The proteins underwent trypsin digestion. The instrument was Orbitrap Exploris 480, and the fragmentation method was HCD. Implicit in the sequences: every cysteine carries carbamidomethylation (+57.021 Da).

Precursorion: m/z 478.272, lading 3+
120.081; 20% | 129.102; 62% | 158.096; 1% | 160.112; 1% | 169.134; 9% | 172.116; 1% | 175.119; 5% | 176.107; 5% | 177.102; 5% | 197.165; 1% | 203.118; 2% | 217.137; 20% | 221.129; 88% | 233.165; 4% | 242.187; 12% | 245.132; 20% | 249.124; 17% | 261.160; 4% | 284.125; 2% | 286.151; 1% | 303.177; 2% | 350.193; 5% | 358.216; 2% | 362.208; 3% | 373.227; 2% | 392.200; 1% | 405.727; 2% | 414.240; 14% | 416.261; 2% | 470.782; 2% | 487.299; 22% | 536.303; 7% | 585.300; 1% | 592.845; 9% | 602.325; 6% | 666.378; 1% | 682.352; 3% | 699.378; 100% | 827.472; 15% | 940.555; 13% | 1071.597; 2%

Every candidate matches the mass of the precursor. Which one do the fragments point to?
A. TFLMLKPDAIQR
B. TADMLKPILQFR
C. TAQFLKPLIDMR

The answer is A, TFLMLKPDAIQR. Matching b and y ions: 17 for A, 2 for B and 2 for C.

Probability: 0.99
Explained peaks: 120.081 -> immonium F, 175.119 -> y1, 217.137 -> internal LM-CO, 221.129 -> a2, 233.165 -> internal FL-CO, 242.187 -> internal LK, 245.132 -> internal LM, 249.124 -> b2, 261.160 -> internal FL, 284.125 -> internal PDA, 286.151 -> y2-NH3, 303.177 -> y2, 350.193 -> y6++, 358.216 -> internal LML, 362.208 -> b3, 373.227 -> internal MLK, 392.200 -> internal FLM, 405.727 -> y7-NH3++, 414.240 -> y7++, 416.261 -> y3, 470.782 -> y8++, 487.299 -> y4, 536.303 -> y9++, 585.300 -> y5-NH3, 592.845 -> y10++, 602.325 -> y5, 666.378 -> y11++, 682.352 -> y6-NH3, 699.378 -> y6, 827.472 -> y7, 940.555 -> y8, 1071.597 -> y9